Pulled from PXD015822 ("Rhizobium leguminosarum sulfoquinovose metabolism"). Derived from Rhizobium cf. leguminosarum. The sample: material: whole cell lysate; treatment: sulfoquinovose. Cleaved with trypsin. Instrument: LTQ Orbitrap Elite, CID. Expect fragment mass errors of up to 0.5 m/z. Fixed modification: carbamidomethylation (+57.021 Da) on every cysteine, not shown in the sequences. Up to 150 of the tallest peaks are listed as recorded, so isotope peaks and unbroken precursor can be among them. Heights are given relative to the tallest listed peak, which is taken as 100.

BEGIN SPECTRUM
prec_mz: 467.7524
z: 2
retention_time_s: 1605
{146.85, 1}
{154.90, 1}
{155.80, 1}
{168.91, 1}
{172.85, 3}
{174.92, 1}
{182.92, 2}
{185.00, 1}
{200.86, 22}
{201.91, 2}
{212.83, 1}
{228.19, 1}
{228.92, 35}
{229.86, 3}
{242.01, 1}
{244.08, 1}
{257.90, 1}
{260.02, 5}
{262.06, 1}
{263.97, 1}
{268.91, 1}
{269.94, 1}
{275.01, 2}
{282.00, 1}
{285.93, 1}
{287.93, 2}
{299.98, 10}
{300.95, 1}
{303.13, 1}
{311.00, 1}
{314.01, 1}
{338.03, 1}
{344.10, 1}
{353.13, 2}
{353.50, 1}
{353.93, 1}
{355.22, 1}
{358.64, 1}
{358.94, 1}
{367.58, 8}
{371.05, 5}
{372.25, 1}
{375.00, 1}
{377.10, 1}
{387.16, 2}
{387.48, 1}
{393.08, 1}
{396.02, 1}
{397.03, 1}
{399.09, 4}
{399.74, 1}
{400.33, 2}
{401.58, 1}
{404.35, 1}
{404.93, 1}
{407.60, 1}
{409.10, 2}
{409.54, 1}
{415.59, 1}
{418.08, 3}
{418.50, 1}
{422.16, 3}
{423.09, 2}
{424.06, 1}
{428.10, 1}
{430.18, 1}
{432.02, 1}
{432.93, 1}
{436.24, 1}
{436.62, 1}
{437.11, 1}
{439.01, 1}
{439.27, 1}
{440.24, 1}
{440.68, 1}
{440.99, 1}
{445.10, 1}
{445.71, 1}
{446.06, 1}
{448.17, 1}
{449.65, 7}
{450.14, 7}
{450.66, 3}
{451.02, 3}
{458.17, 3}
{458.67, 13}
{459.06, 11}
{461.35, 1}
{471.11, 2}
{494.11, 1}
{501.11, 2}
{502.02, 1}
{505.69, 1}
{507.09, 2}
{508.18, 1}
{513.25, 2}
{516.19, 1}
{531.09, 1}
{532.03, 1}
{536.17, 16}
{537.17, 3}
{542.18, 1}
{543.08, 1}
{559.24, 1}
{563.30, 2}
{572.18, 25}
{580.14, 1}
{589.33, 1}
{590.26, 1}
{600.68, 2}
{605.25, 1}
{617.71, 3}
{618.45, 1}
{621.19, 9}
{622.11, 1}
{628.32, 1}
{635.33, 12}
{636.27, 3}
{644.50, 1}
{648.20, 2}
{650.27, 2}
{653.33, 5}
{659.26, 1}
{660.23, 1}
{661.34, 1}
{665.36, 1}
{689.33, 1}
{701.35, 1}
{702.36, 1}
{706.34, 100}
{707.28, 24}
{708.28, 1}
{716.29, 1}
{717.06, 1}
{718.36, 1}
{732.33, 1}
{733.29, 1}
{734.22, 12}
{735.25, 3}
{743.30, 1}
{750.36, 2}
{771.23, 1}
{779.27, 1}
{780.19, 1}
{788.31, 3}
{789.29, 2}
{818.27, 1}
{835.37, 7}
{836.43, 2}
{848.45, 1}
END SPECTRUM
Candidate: VEAVNFQK (confidence 0.99)
Mods: none
Monoisotopic mass: 933.4920 Da
Precursor error: -1.9 ppm
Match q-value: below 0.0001
Neutral mass: 933.490 Da
Stretches of unproven order: F6-Q7
Matched peaks:
  706.34 y6
  228.92 b2
  707.28 y6 iso1
  536.17 y4
  458.67 precursor-H2O²⁺
  635.33 y5
  299.98 b3
  835.37 y7
  399.09 b4
  636.27 y5 iso1
  418.08 y7²⁺
  537.17 y4 iso1
  422.16 y3
  788.31 b7
  836.43 y7 iso1